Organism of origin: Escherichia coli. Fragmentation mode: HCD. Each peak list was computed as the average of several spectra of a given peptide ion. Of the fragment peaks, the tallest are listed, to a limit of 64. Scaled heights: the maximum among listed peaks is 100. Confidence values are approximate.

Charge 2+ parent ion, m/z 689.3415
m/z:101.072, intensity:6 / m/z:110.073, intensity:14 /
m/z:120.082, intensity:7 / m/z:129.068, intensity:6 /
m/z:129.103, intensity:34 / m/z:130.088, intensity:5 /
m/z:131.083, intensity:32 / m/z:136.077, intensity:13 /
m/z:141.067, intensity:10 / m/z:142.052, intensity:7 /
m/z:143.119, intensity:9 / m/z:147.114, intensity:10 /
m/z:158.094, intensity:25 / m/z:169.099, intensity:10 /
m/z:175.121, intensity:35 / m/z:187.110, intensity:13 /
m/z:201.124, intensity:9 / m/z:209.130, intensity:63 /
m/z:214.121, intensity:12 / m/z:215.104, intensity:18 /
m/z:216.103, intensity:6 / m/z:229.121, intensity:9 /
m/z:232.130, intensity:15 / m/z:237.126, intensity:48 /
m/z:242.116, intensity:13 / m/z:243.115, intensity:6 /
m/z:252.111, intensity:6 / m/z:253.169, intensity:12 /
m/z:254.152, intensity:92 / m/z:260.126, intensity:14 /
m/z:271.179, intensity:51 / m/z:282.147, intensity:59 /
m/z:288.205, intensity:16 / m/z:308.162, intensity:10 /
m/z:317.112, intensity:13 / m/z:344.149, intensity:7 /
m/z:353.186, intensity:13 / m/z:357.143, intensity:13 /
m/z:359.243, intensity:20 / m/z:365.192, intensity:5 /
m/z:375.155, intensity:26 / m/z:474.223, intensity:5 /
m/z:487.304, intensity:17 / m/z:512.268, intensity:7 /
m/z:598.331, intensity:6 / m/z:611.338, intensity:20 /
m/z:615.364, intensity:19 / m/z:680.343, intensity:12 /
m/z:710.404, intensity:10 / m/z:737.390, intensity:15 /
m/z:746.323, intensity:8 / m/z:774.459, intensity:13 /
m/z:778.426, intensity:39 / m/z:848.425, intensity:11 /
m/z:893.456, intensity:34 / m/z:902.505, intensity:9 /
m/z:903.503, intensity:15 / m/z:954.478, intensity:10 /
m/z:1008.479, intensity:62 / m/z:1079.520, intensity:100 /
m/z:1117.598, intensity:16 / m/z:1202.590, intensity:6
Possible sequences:
  (+57.02)-QIADDYQQALR - almost certain
Mods: carbamidomethylation on the N-terminus
Share of listed intensity explained: 43%
Bonds covered: 9 of 10
Species: Escherichia coli
Residues whose order the peaks leave open: Q1-I2
Labelled peaks: y9 at 1079.520 | y8 at 1008.479 | b2-NH3 at 282.147 | a2 at 271.179 | y6 at 778.426 | y1 at 175.121 | y7 at 893.456 | a1 at 158.094 | y3 at 359.243 | y5 at 615.364 | y4 at 487.304 | y2 at 288.205 | b3-NH3 at 353.186 | imm(Y) at 136.077 | precursor-H2O 2+ at 680.343 | y5-NH3 at 598.331 | imm(Q) at 101.072